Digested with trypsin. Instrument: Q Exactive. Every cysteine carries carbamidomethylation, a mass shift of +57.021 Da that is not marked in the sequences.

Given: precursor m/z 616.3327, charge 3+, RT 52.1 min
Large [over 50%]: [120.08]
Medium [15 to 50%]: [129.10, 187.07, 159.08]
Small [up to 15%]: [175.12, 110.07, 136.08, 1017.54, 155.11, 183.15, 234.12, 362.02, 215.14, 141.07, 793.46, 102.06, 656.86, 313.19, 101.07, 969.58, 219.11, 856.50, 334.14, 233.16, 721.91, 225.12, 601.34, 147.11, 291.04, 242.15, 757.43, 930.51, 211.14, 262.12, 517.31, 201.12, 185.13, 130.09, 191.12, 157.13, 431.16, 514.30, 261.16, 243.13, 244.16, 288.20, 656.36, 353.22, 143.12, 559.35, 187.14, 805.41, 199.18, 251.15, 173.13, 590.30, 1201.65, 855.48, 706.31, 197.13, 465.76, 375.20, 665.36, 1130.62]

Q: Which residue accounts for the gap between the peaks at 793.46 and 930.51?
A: Taking the difference yields 137.05, in agreement with histidine (H), residue mass 137.06.

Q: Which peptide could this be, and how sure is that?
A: GEFALQALSHSFTVLAR
Probability correct: 99%
Close rivals: none close

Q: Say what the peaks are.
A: 175.12 [y1 +R], 559.35 [y5], 793.46 [y7 +SF], 930.51 [y8 +H], 465.76 [y8++], 1017.54 [y9 +S], 1130.62 [y10 +L], 601.34 [y11++ +A], 665.36 [y12++ +Q], 721.91 [y13++ +L], 757.43 [y14++ +A], 187.07 [b2 +GE], 334.14 [b3 +F], 656.36 [y12-H2O++], 656.86 [y12-NH3++], 159.08 [a2], 157.13 [internal AL-CO], 173.13 [internal LS-CO], 185.13 [internal AL], 191.12 [internal FA-CO], 201.12 [internal LS], 219.11 [internal FA], 242.15 [internal LQ], 313.19 [internal ALQ], 101.07 [imm Q], 102.06 [imm E], 110.07 [imm H], 120.08 [imm F]

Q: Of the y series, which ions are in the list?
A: y1, y5, y7, y8, y9, y10, y11, y12, y13 and y14.